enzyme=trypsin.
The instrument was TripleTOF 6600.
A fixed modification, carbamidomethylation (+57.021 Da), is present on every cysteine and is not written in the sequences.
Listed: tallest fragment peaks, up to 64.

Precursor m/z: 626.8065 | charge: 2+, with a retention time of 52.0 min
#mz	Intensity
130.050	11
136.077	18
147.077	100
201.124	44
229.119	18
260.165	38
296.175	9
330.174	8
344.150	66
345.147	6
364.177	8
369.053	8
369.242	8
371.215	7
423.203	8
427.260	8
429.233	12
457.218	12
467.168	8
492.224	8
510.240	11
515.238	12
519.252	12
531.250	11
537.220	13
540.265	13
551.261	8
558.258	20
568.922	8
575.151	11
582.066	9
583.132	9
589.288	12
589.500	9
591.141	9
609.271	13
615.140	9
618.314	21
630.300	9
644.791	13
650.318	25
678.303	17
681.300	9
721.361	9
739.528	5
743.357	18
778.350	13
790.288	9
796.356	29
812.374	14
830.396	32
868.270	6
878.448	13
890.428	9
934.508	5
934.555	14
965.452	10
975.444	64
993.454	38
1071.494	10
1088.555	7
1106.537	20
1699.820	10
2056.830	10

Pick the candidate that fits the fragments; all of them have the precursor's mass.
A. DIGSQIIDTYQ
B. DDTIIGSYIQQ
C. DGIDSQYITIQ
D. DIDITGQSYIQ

D fits best. The number of matched b and y ions is 3 for A, 2 for B, 4 for C and 8 for D.

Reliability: near certain, 99%
Peak labels: y1 (147.077); y2 (260.165); b2 (229.119); b3 (344.150); b7 (743.357); b8 (830.396); b9 (993.454); b10 (1106.537); y1-NH3 (130.050); y6-NH3 (678.303); b5-H2O (540.265); b8-H2O (812.374); b9-H2O (975.444); a2 (201.124); immonium Y (136.077)